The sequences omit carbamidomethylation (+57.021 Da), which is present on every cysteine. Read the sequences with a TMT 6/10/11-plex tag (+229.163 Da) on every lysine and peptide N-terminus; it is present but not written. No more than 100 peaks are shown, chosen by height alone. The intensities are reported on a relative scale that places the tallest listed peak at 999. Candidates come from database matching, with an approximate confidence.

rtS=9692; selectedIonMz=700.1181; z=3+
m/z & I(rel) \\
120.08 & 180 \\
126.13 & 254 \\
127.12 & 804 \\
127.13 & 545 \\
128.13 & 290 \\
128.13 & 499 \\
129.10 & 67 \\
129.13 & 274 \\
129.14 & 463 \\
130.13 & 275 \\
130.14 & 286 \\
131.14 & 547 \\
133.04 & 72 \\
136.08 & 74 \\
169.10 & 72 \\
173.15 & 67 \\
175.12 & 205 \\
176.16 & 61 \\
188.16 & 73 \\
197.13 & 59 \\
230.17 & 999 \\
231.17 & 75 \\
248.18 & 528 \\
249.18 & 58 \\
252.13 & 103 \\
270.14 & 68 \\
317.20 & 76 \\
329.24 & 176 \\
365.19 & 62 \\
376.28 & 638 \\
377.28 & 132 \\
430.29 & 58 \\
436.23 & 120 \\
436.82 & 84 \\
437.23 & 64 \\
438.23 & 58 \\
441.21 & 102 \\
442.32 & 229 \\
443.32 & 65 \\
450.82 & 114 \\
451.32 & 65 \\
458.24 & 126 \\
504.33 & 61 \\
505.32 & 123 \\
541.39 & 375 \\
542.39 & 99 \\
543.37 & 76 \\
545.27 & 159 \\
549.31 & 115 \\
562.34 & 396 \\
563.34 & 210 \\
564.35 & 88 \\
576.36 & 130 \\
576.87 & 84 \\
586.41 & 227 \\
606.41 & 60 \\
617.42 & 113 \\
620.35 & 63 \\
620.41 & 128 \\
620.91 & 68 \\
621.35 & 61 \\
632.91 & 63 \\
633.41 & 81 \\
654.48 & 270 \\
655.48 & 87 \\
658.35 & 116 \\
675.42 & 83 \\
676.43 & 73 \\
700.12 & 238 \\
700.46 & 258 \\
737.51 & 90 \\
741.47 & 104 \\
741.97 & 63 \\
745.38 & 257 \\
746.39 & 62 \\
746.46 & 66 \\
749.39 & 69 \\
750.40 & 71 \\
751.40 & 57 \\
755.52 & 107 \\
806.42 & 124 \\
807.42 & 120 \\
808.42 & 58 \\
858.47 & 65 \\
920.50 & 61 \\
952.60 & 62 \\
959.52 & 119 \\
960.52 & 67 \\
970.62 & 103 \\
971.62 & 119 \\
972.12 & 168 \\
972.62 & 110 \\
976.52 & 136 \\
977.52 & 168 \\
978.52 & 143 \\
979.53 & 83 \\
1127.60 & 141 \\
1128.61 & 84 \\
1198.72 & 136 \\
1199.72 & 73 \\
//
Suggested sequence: SLLKPLELELQK
Match confidence: high, 99%
Modified residues: only the fixed ones | Calculated monoisotopic mass: 2097.3382 Da | Error: -2.7 ppm | Cleavages seen: 9 of 11 | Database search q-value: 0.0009 | Source protein: Glucoside xylosyltransferase 1 (GXYLT1, Q4G148) | Location: 397-408 | Neutral mass: 2097.332 Da | Stretches of unproven order: P5-E7
Peak identities:
  376.28 y(1) +K
  504.33 y(2) +Q
  617.42 y(3) +L
  746.46 y(4) +E
  1198.72 y(8)
  317.20 b(1) +S
  430.29 b(2) +L
  543.37 b(3) +L
  450.82 b(4)^2 +K
  620.41 b(7)^2 +PLE
  741.47 b(9)^2 +LE
  700.12 prec^3
  230.17 intact tag
  126.13 reporter
  127.12 reporter
  127.13 reporter
  128.13 reporter
  128.13 reporter
  129.13 reporter
  129.14 reporter
  130.13 reporter
  130.14 reporter
  131.14 reporter
  231.17 intact tag isotope
  377.28 y(1) isotope
  451.32 b(4)^2 isotope
  620.91 b(7)^2 isotope
  700.46 prec^3 isotope
  741.97 b(9)^2 isotope
  1199.72 y(8) isotope

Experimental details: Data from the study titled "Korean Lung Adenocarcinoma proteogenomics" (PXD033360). Species: Homo sapiens. Sample conditions: material: lung tissue; clinical group: never-smoker lung adenocarcinoma without EGFR or ALK alteration; extract: tryptic peptides, high-pH reversed-phase fraction, global proteome; fraction: 23. Digestion was done with trypsin. For these measurements the instrument was Q Exactive and fragmentation was done by HCD.